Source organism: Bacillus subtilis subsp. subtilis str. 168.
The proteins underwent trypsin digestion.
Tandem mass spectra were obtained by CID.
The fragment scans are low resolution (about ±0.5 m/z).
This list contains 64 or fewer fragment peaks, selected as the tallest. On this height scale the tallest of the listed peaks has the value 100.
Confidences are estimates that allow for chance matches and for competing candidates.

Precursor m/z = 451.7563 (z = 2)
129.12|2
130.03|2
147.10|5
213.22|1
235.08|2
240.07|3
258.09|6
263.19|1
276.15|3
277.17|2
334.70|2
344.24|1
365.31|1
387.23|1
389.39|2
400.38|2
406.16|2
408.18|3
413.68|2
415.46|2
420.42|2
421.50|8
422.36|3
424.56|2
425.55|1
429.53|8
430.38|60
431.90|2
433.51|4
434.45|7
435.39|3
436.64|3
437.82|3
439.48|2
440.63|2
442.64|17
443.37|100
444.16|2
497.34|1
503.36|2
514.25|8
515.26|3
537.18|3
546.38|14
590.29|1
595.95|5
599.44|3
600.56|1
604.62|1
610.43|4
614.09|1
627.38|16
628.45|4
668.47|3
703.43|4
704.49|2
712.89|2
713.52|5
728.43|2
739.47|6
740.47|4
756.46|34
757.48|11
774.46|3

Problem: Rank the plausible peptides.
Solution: [+43.0058]-RLSNLEK 85%

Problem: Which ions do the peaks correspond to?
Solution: y1 = 147.10; y2 = 276.15; y3 = 389.39; b3 = 400.38; prec-18^2+ = 442.64; b4 = 514.25; b4 M+1 = 515.26; b5-17 = 610.43; b5 = 627.38; b5 M+1 = 628.45; y6 = 703.43; y6 M+1 = 704.49; a6 = 728.43; b6-17 = 739.47; b6 = 756.46; b6 M+1 = 757.48

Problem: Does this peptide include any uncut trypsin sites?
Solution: 1 (after R1).

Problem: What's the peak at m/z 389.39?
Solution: At m/z 389.39 the ion is y3, which denotes the last 3 residues (LEK), charge 1+.

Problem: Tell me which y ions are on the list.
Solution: y1, y2, y3 and y6.